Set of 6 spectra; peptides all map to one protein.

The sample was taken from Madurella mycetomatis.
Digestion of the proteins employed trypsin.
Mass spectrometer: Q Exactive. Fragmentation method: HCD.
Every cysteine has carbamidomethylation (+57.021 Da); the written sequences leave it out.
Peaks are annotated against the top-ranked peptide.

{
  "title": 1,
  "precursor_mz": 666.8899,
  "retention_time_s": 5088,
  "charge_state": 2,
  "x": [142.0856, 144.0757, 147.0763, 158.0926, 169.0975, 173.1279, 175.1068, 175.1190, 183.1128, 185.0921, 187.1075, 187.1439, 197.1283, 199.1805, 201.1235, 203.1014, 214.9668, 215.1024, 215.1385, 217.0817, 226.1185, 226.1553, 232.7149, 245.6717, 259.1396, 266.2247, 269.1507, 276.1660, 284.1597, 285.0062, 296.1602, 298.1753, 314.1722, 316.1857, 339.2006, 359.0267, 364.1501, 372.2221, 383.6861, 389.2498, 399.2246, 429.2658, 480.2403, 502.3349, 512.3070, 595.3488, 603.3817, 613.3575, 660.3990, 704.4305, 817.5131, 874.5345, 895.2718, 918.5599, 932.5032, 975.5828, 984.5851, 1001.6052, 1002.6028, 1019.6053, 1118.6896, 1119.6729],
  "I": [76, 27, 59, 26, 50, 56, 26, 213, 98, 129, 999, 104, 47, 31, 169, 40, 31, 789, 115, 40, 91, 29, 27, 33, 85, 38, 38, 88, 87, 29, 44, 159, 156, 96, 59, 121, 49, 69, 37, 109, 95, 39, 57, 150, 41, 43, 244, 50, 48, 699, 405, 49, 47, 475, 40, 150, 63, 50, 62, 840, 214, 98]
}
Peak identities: 158.09 -> y1-NH3, 173.13 -> internal VT-CO, 175.11 -> internal TT-CO, 175.12 -> y1, 183.11 -> internal VT-H2O, 185.09 -> internal TT-H2O, 187.11 -> a2, 187.14 -> internal TL-CO, 197.13 -> internal TL-H2O, 201.12 -> internal VT, 203.10 -> internal TT, 215.10 -> b2, 215.14 -> internal TL, 259.14 -> y2-NH3, 276.17 -> y2, 296.16 -> b3-H2O, 298.18 -> internal TTL-H2O, 314.17 -> b3, 316.19 -> internal TTL, 372.22 -> y3-NH3, 389.25 -> y3, 502.33 -> y4, 603.38 -> y5, 704.43 -> y6, 817.51 -> y7, 918.56 -> y8, 1001.61 -> y9-H2O, 1002.60 -> y9-H2O 13C, 1019.61 -> y9
Best hit: DVVTTLTTIITR - 0.99

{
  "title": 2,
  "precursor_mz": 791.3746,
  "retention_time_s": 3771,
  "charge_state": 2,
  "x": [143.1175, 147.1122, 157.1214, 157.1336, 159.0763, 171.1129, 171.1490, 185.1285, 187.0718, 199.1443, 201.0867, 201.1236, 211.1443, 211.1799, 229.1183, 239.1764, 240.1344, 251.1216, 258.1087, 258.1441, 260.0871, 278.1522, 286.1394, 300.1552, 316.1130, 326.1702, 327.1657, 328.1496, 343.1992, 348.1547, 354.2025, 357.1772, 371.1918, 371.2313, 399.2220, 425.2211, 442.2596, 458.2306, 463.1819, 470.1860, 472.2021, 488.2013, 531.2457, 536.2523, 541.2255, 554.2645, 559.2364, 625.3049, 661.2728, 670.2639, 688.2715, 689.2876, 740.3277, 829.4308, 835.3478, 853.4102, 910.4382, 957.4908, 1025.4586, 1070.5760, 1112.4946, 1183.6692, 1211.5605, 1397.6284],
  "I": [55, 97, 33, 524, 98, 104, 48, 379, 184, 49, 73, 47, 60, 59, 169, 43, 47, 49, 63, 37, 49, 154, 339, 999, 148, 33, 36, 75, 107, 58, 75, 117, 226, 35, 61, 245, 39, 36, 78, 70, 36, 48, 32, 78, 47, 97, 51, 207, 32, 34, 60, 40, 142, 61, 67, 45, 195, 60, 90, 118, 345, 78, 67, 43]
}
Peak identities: 143.12 -> internal AV-CO, 147.11 -> y1, 157.13 -> a2, 159.08 -> internal DA-CO, 171.11 -> internal AV, 185.13 -> b2, 187.07 -> internal DA, 201.09 -> internal AE, 201.12 -> internal LD-CO, 229.12 -> internal LD, 240.13 -> internal AVS-H2O, 258.14 -> internal AVS, 260.09 -> internal SDG, 278.15 -> y2, 286.14 -> internal DAV, 300.16 -> b3, 316.11 -> internal DAE, 343.20 -> a4, 348.15 -> internal AEF, 357.18 -> internal GLDA, 371.19 -> b4, 399.22 -> internal LDAV, 425.22 -> y3, 463.18 -> internal DAEF, 536.25 -> y4-H2O, 554.26 -> y4, 625.30 -> y5, 740.33 -> y6, 853.41 -> y7, 910.44 -> y8, 1025.46 -> y9, 1112.49 -> y10, 1211.56 -> y11, 1397.63 -> y13
Best hit: ALDAVSDGLDAEFMK - 0.99

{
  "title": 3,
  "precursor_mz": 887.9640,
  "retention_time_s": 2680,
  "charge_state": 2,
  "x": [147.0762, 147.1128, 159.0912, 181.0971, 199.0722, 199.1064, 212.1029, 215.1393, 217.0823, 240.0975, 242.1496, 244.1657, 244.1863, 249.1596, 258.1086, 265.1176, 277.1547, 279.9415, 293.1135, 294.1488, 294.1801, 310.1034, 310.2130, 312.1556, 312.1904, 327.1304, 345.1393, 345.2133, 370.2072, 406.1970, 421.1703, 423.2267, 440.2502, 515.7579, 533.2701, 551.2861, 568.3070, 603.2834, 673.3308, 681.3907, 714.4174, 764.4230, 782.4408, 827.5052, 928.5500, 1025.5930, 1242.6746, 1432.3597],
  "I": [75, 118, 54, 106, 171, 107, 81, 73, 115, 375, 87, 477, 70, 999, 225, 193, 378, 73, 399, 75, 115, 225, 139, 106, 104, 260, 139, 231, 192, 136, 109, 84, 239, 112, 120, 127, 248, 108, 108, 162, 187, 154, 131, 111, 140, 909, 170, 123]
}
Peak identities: 147.11 -> y1, 181.10 -> internal PT-H2O, 199.07 -> internal SE-H2O, 199.11 -> internal PT, 215.14 -> internal TI, 217.08 -> internal SE, 240.10 -> internal EQ-H2O, 242.15 -> internal IQ, 244.17 -> y2, 249.16 -> a2, 258.11 -> internal EQ, 265.12 -> internal YE-CO, 277.15 -> b2, 293.11 -> internal YE, 294.18 -> internal PTI-H2O, 312.19 -> internal PTI, 327.13 -> internal EQS-H2O, 345.14 -> internal EQS, 345.21 -> y3, 370.21 -> internal IQQ, 406.20 -> b3, 421.17 -> internal YEQ, 440.25 -> internal PTIQ, 568.31 -> internal PTIQQ, 603.28 -> b5-H2O, 681.39 -> internal PTIQQL, 714.42 -> y6, 827.51 -> y7, 928.55 -> y8, 1025.59 -> y9
Best hit: LYEQSEPTIQQLTPK - 0.99

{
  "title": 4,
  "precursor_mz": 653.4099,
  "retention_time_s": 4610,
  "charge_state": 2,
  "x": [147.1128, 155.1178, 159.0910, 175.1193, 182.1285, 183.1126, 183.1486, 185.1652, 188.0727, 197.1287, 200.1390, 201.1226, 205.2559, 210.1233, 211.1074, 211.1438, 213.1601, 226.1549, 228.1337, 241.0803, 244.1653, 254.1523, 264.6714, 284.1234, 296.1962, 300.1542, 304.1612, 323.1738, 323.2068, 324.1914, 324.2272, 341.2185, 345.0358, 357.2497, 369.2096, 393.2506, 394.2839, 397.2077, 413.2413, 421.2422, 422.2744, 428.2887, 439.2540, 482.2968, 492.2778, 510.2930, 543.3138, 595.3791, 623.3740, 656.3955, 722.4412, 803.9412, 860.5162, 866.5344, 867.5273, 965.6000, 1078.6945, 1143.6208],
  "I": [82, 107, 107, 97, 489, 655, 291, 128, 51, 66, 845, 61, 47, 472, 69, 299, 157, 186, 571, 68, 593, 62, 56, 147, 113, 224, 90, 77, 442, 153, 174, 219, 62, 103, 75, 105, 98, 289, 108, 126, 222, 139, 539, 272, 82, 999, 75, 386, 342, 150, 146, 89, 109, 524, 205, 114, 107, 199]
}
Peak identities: 147.11 -> y1, 200.14 -> a2, 210.12 -> b2-H2O, 211.11 -> b2-NH3, 226.15 -> y2-H2O, 228.13 -> b2, 244.17 -> y2, 300.15 -> internal LDA, 323.21 -> b3-H2O, 324.19 -> b3-NH3, 324.23 -> internal PLL, 341.22 -> b3, 357.25 -> y3, 397.21 -> internal DALP, 413.24 -> internal LLDA, 422.27 -> b4-H2O, 428.29 -> y4, 439.25 -> internal PLLD, 510.29 -> internal PLLDA, 543.31 -> y5, 623.37 -> internal PLLDAL, 656.40 -> y6, 860.52 -> b8-H2O, 866.53 -> y8, 965.60 -> y9, 1078.69 -> y10
Best hit: QVIVPLLDALPK - 0.99

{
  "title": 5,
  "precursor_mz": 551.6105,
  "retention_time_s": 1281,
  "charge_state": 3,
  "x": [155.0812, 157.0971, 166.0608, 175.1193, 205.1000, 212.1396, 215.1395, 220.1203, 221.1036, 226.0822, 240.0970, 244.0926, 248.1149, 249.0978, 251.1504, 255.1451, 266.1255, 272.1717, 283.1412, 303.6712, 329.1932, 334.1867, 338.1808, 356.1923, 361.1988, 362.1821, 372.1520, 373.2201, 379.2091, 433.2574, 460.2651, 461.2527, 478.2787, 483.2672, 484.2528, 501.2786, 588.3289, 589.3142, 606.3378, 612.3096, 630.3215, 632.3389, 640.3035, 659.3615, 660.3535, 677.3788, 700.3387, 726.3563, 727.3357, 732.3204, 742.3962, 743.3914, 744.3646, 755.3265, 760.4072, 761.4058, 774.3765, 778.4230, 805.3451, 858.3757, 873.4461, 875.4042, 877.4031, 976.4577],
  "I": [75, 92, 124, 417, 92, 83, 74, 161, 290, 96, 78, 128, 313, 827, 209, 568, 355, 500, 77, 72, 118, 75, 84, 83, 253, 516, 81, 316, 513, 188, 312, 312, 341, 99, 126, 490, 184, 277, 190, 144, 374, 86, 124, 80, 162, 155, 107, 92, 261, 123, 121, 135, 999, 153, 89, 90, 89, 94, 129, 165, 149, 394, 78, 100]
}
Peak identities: 175.12 -> y1, 226.08 -> internal NE-H2O, 244.09 -> internal NE, 248.11 -> b2-H2O, 249.10 -> b2-NH3, 251.15 -> internal HL, 255.15 -> y2-NH3, 266.13 -> b2, 272.17 -> y2, 303.67 -> b5++, 356.19 -> y3-NH3, 361.20 -> b3-H2O, 362.18 -> b3-NH3, 372.15 -> internal NEQ, 373.22 -> y3, 379.21 -> b3, 460.27 -> b4-H2O, 461.25 -> b4-NH3, 478.28 -> b4, 483.27 -> y4-H2O, 484.25 -> y4-NH3, 501.28 -> y4, 588.33 -> b5-H2O, 589.31 -> b5-NH3, 606.34 -> b5, 612.31 -> y5-H2O, 630.32 -> y5, 659.36 -> b6-H2O, 660.35 -> b6-NH3, 677.38 -> b6, 726.36 -> y6-H2O, 727.34 -> y6-NH3, 744.36 -> y6, 760.41 -> b7-H2O, 778.42 -> b7, 858.38 -> y7-NH3, 875.40 -> y7, 976.46 -> y8
Best hit: QHLVQATMNEQTPR - 0.99

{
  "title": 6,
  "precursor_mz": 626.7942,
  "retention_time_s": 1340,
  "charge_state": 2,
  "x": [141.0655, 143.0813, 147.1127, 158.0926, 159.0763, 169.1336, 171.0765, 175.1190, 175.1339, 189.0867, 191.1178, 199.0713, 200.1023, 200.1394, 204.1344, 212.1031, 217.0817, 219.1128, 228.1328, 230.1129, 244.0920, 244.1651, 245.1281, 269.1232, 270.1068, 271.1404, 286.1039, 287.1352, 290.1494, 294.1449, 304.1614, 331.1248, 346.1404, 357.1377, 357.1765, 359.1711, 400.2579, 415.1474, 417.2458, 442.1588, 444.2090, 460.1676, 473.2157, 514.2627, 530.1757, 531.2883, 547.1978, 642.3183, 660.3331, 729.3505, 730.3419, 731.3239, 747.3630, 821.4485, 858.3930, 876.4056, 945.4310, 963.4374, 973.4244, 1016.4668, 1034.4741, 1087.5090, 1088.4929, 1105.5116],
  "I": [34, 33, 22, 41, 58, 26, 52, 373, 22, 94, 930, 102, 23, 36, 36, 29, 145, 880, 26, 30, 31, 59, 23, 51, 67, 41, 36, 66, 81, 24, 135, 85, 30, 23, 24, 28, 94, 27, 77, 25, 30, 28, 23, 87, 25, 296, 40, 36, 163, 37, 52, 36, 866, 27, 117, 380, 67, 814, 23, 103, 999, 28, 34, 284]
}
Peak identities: 141.07 -> internal AS-H2O, 143.08 -> internal AA, 158.09 -> y1-NH3, 159.08 -> internal AS, 175.12 -> y1, 189.09 -> internal SE-CO, 191.12 -> a2, 199.07 -> internal SE-H2O, 200.14 -> internal NI-CO, 212.10 -> internal AAS-H2O, 217.08 -> internal SE, 219.11 -> b2, 228.13 -> internal NI, 230.11 -> internal AAS, 244.09 -> internal EN, 287.14 -> y2-NH3, 290.15 -> b3, 304.16 -> y2, 331.12 -> internal SEN, 357.18 -> internal ENI, 359.17 -> b4-H2O, 417.25 -> y3, 444.21 -> internal SENI, 460.17 -> internal ESEN, 473.22 -> y8-H2O++, 514.26 -> y4-NH3, 531.29 -> y4, 642.32 -> y5-H2O, 660.33 -> y5, 729.35 -> y6-H2O, 730.34 -> y6-NH3, 747.36 -> y6, 858.39 -> y7-H2O, 876.41 -> y7, 945.43 -> y8-H2O, 963.44 -> y8, 1016.47 -> y9-H2O, 1034.47 -> y9, 1087.51 -> y10-H2O, 1088.49 -> y10-NH3, 1105.51 -> y10
Best hit: FAASESENIER - 0.99

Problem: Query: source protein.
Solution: Importin subunit beta-4 (MMYC01_200851, A0A175WGT3).

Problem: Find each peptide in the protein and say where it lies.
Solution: QHLVQATMNEQTPR (83-96), QVIVPLLDALPK (340-351), ALDAVSDGLDAEFMK (461-475), DVVTTLTTIITR (815-826), FAASESENIER (886-896), LYEQSEPTIQQLTPK (1030-1044).

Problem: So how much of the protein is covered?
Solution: 7%, that is 79 of 1096 residues.